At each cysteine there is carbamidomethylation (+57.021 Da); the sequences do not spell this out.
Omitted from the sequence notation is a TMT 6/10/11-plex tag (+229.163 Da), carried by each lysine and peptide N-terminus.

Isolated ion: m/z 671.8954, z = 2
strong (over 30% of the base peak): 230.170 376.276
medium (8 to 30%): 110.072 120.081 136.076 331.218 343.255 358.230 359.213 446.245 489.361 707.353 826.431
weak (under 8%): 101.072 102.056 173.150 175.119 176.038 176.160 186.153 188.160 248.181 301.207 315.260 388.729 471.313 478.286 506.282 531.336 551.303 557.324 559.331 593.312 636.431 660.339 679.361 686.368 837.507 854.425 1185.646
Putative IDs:
1) EFSNFLK (0.99)
Precursor mass error: +4.8 ppm; Intensity explained: 63%; Cleavages seen: 6 of 6; Protein match: Rho GTPase-activating protein 10 (Arhgap10, Q6Y5D8); Location: 89-95
Marked peaks: y1 +K at 376.276, y2 +L at 489.361, y3 +F at 636.431, y5 +SN at 837.507, b1 +E at 359.213, b2 +F at 506.282, b3 +S at 593.312, b4 +N at 707.353, b5 +F at 854.425, a1 at 331.218, a2 at 478.286, a4 at 679.361, a5 at 826.431, imm(E) at 102.056, imm(F) at 120.081, whole tag at 230.170

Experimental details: The sample analysed here came from Mus musculus. Recorded for this sample: material: skeletal muscle. Protease for the digest: trypsin. Note that the instrument was Q Exactive HF.